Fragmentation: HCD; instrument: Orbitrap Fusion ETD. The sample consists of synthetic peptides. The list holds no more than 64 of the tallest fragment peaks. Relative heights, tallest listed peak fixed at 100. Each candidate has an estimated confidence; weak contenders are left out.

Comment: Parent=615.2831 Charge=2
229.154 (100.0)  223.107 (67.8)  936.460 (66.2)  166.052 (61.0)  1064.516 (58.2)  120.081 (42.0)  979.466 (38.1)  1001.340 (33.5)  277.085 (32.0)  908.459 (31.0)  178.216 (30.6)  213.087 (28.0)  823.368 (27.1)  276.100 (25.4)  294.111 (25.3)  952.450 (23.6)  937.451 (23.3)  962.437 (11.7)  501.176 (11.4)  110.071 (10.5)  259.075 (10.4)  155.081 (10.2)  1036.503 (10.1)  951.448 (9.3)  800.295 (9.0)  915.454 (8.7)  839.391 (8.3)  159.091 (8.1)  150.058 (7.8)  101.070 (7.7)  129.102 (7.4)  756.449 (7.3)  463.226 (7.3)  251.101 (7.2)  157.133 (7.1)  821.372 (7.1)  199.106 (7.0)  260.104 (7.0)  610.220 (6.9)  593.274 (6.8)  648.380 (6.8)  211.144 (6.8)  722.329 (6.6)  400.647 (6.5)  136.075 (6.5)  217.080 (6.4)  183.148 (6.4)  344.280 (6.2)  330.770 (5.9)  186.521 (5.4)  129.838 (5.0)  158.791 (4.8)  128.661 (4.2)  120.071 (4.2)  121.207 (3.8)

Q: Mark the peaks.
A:
y1: 166.05
y2: 294.11
y7: 979.47
b2: 251.10
b4: 593.27
b5: 722.33
b6: 823.37
b7: 936.46
b8: 1064.52
y2-H2O: 276.10
y2-NH3: 277.09
y7-NH3: 962.44
a2: 223.11
a7: 908.46
Imm-Q: 101.07
Imm-Y: 136.08
Imm-W: 159.09

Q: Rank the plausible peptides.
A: SYWRETLQM[Oxidation], probability 99%

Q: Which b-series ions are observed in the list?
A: b2, b4, b5, b6, b7 and b8.